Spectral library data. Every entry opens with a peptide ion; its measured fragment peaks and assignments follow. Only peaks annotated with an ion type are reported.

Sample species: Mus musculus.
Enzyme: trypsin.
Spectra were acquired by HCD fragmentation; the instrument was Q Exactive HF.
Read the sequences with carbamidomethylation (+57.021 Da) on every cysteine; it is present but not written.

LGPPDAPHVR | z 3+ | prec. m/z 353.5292
ion 86.097: 999 <Imm-L/I>
ion 127.087: 292 <int GP-CO>
ion 143.118: 70 <a2>
ion 155.081: 155 <int GP>
ion 171.113: 109 <b2>
ion 175.119: 78 <y1>
ion 185.092: 48 <int PD-CO>
ion 213.087: 107 <int PD>
ion 254.653: 55 <y4++>
ion 274.186: 46 <y2>
ion 284.125: 62 <int PDA>
ion 290.171: 42 <y5++>
ion 296.828: 330 <y8+++>
ion 396.211: 399 <y7++>
ion 411.246: 45 <y3>
ion 444.740: 127 <y8++>
ion 508.299: 177 <y4>
ion 579.337: 262 <y5>
ion 694.365: 161 <y6>
ion 791.417: 291 <y7>
Confidence: almost certain

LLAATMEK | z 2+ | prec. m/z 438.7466
ion 84.045: 49 <Imm-E-H2O>
ion 84.081: 115 <Imm-K-NH3>
ion 86.097: 999 <Imm-L/I>
ion 102.055: 41 <Imm-E>
ion 129.102: 167 <y1-H2O>
ion 130.086: 58 <y1-NH3>
ion 147.112: 90 <y1>
ion 199.180: 428 <a2>
ion 226.118: 38 <int AAT-H2O>
ion 227.175: 110 <b2>
ion 244.128: 37 <int AAT>
ion 258.144: 44 <y2-H2O>
ion 276.155: 44 <y2>
ion 407.194: 42 <y3>
ion 508.243: 43 <y4>
ion 579.277: 48 <y5>
ion 650.320: 176 <y6>
Confidence: almost certain